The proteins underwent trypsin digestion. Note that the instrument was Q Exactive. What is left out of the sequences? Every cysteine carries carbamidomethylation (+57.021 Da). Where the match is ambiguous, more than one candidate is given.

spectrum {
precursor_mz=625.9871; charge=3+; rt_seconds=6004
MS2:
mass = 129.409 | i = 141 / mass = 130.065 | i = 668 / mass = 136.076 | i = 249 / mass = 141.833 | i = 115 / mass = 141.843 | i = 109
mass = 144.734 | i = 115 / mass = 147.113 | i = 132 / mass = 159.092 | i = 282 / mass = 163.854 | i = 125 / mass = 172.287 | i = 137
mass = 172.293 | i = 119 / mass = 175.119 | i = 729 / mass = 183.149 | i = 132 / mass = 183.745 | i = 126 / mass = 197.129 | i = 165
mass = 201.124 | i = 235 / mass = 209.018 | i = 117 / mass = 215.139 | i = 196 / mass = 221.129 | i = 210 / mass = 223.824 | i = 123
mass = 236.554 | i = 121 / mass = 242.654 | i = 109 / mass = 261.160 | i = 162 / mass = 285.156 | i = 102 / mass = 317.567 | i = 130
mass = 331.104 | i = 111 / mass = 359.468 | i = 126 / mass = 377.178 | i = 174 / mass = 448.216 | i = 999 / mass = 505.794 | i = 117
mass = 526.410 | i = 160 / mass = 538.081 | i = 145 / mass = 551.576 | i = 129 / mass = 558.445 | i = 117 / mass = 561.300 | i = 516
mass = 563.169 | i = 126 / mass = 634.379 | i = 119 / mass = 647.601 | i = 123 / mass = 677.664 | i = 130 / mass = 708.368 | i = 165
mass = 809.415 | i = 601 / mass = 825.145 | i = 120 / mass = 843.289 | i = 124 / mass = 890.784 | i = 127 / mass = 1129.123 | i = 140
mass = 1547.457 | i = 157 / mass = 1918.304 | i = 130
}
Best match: LGNPSDVADVVTFLASDR (90%)
Molecular formula: C81H130N22O29
Theoretical neutral mass: 1874.9374 Da
Precursor error: +1.1 ppm
Bond coverage: 7 of 17
Measured neutral mass: 1874.939 Da
Annotated peaks: {"175.119": "y1", "285.156": "b3", "377.178": "y3", "448.216": "y4", "561.300": "y5", "708.368": "y6", "809.415": "y7"}